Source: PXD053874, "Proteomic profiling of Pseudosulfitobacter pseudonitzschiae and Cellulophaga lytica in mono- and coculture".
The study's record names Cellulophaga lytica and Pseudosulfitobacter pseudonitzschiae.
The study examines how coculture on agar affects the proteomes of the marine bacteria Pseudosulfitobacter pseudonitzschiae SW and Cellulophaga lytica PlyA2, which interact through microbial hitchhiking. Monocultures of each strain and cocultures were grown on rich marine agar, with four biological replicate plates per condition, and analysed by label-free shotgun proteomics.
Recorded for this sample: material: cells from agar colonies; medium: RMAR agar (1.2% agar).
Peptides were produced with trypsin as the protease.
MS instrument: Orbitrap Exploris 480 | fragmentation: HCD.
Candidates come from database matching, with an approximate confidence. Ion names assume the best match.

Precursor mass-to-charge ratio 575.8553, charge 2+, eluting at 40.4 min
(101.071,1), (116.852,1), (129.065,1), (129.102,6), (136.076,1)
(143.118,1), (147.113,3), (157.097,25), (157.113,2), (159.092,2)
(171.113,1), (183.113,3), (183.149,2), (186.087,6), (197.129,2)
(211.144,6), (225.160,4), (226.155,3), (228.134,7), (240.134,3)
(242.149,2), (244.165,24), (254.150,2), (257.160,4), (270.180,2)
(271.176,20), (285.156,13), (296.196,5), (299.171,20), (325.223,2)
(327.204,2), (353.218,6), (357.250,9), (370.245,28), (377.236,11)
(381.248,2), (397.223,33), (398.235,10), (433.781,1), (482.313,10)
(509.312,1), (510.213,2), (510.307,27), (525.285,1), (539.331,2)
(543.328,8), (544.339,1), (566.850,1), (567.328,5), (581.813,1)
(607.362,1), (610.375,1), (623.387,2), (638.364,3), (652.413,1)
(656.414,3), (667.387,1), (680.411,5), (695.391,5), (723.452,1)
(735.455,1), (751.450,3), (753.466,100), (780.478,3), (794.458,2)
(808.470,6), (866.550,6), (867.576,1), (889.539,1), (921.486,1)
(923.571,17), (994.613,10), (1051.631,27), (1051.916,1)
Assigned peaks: 753.466 y6; 397.223 int. PLW; 370.245 a5; 1051.631 y10; 510.307 int. LPLW; 157.097 b2; 244.165 y2; 299.171 int. GAGL; 923.571 y8; 285.156 b4; 377.236 y6++; 994.613 y9; 398.235 b5; 357.250 y3; 543.328 y4; 228.134 b3; 129.102 a2; 211.144 int. LP; 186.087 int. GAG; 866.550 y7; 257.160 a4; 147.113 y1; 656.414 y5; 226.155 y2-H2O; 242.149 int. AGL; 183.149 int. LP-CO; 794.458 b8; 159.092 W immonium; 381.248 int. GLPL; 566.850 precursor-H2O++; 129.065 int. GA; 433.781 y7++; 171.113 int. GL; 889.539 b9-H2O; 607.362 int. PLWLP; 143.118 int. GL-CO; 101.071 int. GA-CO
Interpretation: VGAGLPLWLPK
Assignment confidence: firm
Alternative assignments: n/a
Modifications: none
Monoisotopic mass: 1149.6910 Da
Precursor error: +4.4 ppm
Matched intensity: 79%
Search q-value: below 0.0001
Protein match: Threonine--tRNA ligase (thrS, F0RHF8)
Residues: 260-270
Neutral mass: 1149.696 Da
Stretches of unproven order: none